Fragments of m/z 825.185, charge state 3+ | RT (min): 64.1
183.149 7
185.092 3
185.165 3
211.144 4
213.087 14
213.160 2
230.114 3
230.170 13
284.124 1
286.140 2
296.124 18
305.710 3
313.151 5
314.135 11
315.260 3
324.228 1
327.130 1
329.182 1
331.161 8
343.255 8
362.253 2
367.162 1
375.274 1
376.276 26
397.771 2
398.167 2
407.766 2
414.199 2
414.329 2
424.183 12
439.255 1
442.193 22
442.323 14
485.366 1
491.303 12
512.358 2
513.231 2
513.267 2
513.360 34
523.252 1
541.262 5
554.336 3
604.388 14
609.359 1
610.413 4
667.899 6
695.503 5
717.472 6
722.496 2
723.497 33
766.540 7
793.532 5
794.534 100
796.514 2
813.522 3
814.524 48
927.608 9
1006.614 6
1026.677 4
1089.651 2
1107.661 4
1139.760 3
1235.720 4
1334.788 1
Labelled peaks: 183.149 (internal PL-CO); 185.092 (internal PD-CO); 185.165 (internal VL-CO); 211.144 (internal PL); 213.087 (internal PD); 213.160 (internal VL); 230.114 (internal TQ); 230.170 (cleaved tag); 284.124 (internal APD); 296.124 (internal PDT-H2O); 314.135 (internal PDT); 315.260 (a1); 324.228 (internal IPL); 329.182 (internal TQV); 343.255 (b1); 376.276 (y1); 407.766 (y5++); 414.329 (a2); 439.255 (internal PLLD); 442.193 (internal PDTQ); 442.323 (b2); 485.366 (a3); 491.303 (y2); 513.360 (b3); 541.262 (internal PDTQV); 604.388 (y3); 610.413 (b4); 695.503 (a5); 717.472 (y4); 723.497 (b5); 766.540 (a6); 794.534 (b6); 796.514 (y5-H2O); 814.524 (y5); 927.608 (y6); 1006.614 (b8); 1026.677 (y7); 1089.651 (b9-H2O); 1107.661 (b9); 1139.760 (y8); 1235.720 (b10); 1334.788 (b11)
Peptide candidates:
#1 [TMT6plex]-LVAPLAPDTQVLVIPLLDK[TMT6plex] [firm, 99%]
PTMs: a TMT 6/10/11-plex tag on the N-terminus and a TMT 6/10/11-plex tag on K19 | Chemical formula: C111[13C]8H203N23[15N]2O30 | Explained intensity: 87% | Bonds covered: 17 of 18 | Species: Rattus norvegicus | Precursor neutral mass: 2472.533 Da | Order taken from the database: P7-D8

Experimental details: Sample origin: Rattus norvegicus. Protein cleavage by trypsin. Data were collected with HCD fragmentation on Orbitrap Fusion.